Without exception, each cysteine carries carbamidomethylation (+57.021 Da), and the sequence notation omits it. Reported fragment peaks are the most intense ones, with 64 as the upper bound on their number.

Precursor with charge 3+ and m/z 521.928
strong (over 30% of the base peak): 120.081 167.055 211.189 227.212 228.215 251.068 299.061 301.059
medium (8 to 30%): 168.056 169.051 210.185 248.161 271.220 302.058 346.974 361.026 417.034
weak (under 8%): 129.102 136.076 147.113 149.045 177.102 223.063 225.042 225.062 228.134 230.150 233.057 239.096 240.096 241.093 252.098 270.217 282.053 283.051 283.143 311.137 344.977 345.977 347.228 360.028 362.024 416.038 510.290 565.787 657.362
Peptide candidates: {"LNSTADTGFFYVTK": "90%"}
Mods: none | Chemical formula: C72H106N16O23 | Calculated monoisotopic mass: 1562.7617 Da | Explained intensity: 12% | Bonds covered: 6 of 13 | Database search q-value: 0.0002 | Protein: Large ribosomal subunit protein bL33 (rpmG, B8GZL9) | Residues: 11-24 | Observed mass: 1562.762 Da | Residues whose order the peaks leave open: L1-N2, S3-F9
Fragment assignments:
y1 147.113
y2 248.161
y3 347.228
y4 510.290
y5 657.362
b2 228.134
y1-H2O 129.102
y2-H2O 230.150
imm(F) 120.081
imm(Y) 136.076

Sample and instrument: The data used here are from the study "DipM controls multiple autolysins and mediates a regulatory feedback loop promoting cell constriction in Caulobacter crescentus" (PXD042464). Species: Caulobacter vibrioides. Experimental condition: strain: NA1000 derivative; material: cells; extract: anti-FLAG co-immunoprecipitation after formaldehyde crosslinking. Cleavage enzyme: trypsin. Fragment spectra were generated by HCD and measured on Q Exactive Plus.